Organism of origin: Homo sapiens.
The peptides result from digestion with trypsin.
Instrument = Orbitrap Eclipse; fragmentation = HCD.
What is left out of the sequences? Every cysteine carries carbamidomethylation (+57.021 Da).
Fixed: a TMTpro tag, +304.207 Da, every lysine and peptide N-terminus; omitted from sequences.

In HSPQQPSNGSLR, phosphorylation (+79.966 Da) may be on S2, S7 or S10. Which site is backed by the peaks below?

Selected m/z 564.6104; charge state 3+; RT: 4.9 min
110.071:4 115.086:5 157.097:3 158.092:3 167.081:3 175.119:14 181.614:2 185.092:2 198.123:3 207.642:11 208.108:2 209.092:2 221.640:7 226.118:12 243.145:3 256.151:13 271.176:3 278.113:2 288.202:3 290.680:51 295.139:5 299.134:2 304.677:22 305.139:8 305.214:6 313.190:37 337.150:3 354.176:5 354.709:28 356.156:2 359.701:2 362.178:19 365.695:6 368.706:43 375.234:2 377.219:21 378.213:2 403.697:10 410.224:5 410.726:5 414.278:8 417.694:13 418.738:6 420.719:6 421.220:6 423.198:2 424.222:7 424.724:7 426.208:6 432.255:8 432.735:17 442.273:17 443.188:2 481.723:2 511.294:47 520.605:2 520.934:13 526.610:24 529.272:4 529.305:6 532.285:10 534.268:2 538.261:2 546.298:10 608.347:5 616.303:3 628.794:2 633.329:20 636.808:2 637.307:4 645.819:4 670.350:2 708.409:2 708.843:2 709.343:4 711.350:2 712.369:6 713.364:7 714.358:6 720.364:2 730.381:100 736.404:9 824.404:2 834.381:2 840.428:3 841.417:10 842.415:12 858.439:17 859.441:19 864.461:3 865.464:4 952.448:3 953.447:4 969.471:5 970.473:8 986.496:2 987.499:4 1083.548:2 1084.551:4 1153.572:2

y(6) at 633.329, y(7) at 730.381 and y(8) at 858.439 will fit S2 but will not fit S7. Supporting ion data: y(6) at 633.329, y(7) at 730.381 and y(8) at 858.439. Fit: S2, not S10. S2 carries the modification: HS(ph)PQQPSNGSLR.

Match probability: 99%
Assigned peaks:
m/z 110.071: imm. H
m/z 157.097: internal-PS-CO
m/z 158.092: y(1)-NH3
m/z 167.081: internal-PS-H2O
m/z 175.119: y(1)
m/z 185.092: internal-PS
m/z 198.123: internal-PQ-CO
m/z 221.640: b(1)++
m/z 226.118: internal-PQ
m/z 256.151: b(2)-H3PO4++
m/z 271.176: y(2)-NH3
m/z 288.202: y(2)
m/z 299.134: internal-PSN
m/z 304.677: b(3)-H3PO4++
m/z 305.139: b(2)++
m/z 305.214: tag ion
m/z 354.176: internal-PQQ
m/z 356.156: internal-PSNG
m/z 365.695: y(7)++
m/z 368.706: b(4)-H3PO4++
m/z 375.234: y(3)
m/z 414.278: a(1)
m/z 417.694: b(4)++
m/z 420.719: y(8)-H2O++
m/z 421.220: y(8)-H2O++ isotope
m/z 432.255: y(4)
m/z 432.735: b(5)-H3PO4++
m/z 442.273: b(1)
m/z 443.188: internal-PSNGS
m/z 481.723: b(5)++
m/z 511.294: b(2)-H3PO4
m/z 529.272: y(5)-NH3
m/z 538.261: internal-PQQPS
m/z 546.298: y(5)
m/z 608.347: b(3)-H3PO4
m/z 616.303: y(6)-NH3
m/z 633.329: y(6)
m/z 712.369: y(7)-H2O
m/z 730.381: y(7)
m/z 736.404: b(4)-H3PO4
m/z 834.381: b(4)
m/z 840.428: y(8)-H2O
m/z 841.417: y(8)-NH3
m/z 858.439: y(8)
m/z 864.461: b(5)-H3PO4
m/z 969.471: y(9)-NH3
m/z 986.496: y(9)
m/z 1083.548: y(10)